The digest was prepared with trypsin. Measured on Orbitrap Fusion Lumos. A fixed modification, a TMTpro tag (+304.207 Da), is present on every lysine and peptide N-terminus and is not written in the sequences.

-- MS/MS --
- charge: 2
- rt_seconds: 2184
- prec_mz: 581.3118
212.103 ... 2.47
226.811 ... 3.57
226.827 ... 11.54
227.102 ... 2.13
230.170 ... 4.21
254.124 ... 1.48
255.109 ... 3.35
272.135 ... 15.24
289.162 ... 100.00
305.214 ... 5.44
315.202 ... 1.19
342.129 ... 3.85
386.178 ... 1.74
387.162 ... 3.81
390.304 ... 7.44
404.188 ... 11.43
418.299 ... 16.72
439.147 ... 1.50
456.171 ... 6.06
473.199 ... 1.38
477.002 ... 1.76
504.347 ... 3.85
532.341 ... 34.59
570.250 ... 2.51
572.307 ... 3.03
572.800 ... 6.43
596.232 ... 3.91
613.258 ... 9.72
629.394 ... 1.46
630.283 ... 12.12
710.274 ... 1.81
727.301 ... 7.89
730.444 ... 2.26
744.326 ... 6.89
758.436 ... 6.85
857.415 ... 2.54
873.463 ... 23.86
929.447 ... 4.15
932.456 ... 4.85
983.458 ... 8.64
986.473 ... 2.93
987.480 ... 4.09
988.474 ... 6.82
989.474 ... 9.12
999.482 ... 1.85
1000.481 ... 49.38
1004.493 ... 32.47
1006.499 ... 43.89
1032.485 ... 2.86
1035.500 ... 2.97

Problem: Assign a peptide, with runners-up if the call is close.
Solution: LNPEDNR (probable, 95%)

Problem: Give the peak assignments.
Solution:
289.162,y2+
404.188,y3+
630.283,y5+
744.326,y6+
418.299,b1+
532.341,b2+
629.394,b3+
758.436,b4+
873.463,b5+
272.135,y2-NH3+
386.178,y3-H2O+
387.162,y3-NH3+
613.258,y5-NH3+
727.301,y6-NH3+
390.304,a1+
504.347,a2+
730.444,a4+
572.307,precursor-H2O++
572.800,precursor-NH3++
212.103,int NP
227.102,int PE
342.129,int PED
456.171,int NPED
305.214,tag ion

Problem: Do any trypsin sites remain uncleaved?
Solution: None.

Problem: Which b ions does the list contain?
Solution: b1, b2, b3, b4 and b5.

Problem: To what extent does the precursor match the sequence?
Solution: With a calculated m/z of 581.3128, the error comes to -1.7 ppm.

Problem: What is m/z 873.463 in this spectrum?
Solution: The ion at m/z 873.463 is b5+, corresponding to the first 5 residues (LNPED), charge 1+.